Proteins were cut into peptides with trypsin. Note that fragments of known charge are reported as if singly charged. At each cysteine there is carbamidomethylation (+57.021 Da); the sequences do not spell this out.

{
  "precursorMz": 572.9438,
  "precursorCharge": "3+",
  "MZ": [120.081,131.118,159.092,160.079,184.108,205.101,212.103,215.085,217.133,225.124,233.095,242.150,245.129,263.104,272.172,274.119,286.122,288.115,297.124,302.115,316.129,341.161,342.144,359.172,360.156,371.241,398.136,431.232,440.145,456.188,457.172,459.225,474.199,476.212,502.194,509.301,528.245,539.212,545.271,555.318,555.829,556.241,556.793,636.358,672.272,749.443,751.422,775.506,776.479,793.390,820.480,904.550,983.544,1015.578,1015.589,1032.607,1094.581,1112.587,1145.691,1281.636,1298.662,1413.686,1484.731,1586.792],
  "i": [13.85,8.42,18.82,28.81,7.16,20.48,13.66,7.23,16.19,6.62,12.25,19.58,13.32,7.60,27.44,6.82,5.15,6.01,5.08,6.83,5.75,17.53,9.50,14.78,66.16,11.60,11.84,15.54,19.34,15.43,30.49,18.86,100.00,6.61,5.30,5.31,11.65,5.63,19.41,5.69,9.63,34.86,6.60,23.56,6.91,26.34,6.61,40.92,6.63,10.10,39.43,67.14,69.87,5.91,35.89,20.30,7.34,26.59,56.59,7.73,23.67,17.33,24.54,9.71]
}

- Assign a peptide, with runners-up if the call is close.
  MTADWEYALQHVPR (0.99)

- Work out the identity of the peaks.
  272.172 = y(2), 371.241 = y(3), 636.358 = y(5), 749.443 = y(6), 820.480 = y(7), 983.544 = y(8), 1112.587 = y(9), 556.793 = y(9)^2+, 1298.662 = y(10), 1413.686 = y(11), 1484.731 = y(12), 793.390 = y(13)^2+, 233.095 = b(2), 1094.581 = y(9)-18, 1281.636 = y(10)-17, 215.085 = b(2)-18, 286.122 = b(3)-18, 205.101 = a(2), 474.199 = internal TADW, 502.194 = internal ADWE, 159.092 = imm(W)